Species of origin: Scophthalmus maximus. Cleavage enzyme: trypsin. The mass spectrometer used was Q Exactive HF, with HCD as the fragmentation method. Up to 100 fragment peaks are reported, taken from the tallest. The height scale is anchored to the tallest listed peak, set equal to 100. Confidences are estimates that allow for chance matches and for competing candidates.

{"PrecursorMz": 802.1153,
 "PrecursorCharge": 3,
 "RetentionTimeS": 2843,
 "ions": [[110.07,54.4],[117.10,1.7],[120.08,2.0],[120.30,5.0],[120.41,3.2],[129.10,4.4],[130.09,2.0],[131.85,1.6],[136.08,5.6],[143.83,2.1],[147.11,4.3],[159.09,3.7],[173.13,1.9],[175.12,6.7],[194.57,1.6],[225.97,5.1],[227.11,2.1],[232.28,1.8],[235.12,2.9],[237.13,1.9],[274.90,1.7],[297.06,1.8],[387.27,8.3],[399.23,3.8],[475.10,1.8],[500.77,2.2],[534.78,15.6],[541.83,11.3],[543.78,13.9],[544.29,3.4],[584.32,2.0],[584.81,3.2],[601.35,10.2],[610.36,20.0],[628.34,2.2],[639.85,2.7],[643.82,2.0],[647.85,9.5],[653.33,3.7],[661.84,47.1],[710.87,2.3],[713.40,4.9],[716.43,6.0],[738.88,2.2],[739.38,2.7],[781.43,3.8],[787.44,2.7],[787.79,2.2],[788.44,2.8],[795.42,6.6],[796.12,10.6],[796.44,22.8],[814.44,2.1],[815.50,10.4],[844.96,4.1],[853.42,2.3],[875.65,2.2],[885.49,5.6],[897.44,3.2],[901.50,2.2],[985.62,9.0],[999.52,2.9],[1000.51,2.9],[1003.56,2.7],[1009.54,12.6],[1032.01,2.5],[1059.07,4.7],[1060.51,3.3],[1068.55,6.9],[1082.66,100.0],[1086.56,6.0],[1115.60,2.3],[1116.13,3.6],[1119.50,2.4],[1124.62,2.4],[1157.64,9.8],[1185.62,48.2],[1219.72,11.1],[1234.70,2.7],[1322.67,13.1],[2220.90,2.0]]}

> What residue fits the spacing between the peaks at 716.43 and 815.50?
The gap comes to 99.07. The residue that fits is valine (V), residue mass 99.07.

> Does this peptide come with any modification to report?
No modification to report.

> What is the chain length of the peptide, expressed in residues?
It has 23 residues.

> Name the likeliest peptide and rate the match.
#1 RLEGTGVTANSVHPGIVLTDVIR, 0.99

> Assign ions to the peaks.
110.07 is H immonium; 175.12 is y(1); 235.12 is internal HP; 237.13 is internal VH; 387.27 is y(3); 399.23 is b(3); 534.78 is b(11)-H2O 2+; 541.83 is y(10) 2+; 543.78 is b(11) 2+; 584.32 is b(12)-H2O 2+; 601.35 is y(11)-H2O 2+; 610.36 is y(11) 2+; 653.33 is b(13)-NH3 2+; 661.84 is b(13) 2+; 713.40 is b(7); 716.43 is y(6); 738.88 is b(15) 2+; 739.38 is b(15) 2+ 13C; 787.44 is y(15)-NH3 2+; 795.42 is b(16) 2+; 796.12 is precursor-H2O 3+; 796.44 is precursor-NH3 3+; 814.44 is b(8); 815.50 is y(7); 844.96 is b(17) 2+; 885.49 is b(9); 901.50 is b(18) 2+; 985.62 is y(9); 999.52 is b(10); 1000.51 is b(20)-H2O 2+; 1003.56 is y(20) 2+; 1009.54 is b(20) 2+; 1059.07 is b(21) 2+; 1068.55 is b(11)-H2O; 1082.66 is y(10); 1086.56 is b(11); 1115.60 is b(22) 2+; 1116.13 is y(22)-NH3 2+; 1124.62 is y(22) 2+; 1157.64 is a(12); 1185.62 is b(12); 1219.72 is y(11); 1322.67 is b(13)

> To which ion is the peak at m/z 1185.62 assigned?
You are looking at b(12) at m/z 1185.62, which corresponds to the first 12 residues (RLEGTGVTANSV), charge 1+.